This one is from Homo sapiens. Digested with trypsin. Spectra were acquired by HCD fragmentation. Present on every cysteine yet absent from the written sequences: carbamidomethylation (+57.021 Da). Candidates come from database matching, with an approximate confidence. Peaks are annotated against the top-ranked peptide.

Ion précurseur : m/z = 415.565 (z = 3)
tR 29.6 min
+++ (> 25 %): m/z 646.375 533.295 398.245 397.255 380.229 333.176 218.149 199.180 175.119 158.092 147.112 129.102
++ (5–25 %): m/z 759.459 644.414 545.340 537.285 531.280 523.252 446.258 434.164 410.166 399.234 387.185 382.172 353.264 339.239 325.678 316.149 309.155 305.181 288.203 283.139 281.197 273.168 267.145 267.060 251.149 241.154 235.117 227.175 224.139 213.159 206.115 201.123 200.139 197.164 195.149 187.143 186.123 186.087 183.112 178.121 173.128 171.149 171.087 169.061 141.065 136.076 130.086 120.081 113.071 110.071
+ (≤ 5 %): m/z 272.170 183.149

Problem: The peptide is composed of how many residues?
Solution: Residue count: 12.

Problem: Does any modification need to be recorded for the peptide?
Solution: None.

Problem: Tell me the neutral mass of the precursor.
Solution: 1243.673 Da, where the mass equals 3 times (m/z − 1.00728).

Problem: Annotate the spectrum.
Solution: 129.102: y1-H2O, 130.086: y1-NH3, 147.112: y1, 158.092: a2, 169.061: b2-NH3, 186.087: b2, 200.139: y2-H2O, 201.123: y2-NH3, 218.149: y2, 316.149: y3-NH3, 333.176: y3, 380.229: y7 2+, 387.185: internal SLDA, 446.258: y4, 533.295: y5, 646.375: y6, 759.459: y7

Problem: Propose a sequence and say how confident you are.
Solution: NADGKIISLDAK - 99%

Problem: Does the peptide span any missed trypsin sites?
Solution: Total missed: 1 (after K5).

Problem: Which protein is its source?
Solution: Bifunctional glutamate/proline--tRNA ligase (EPRS1, P07814), residues 582 to 593.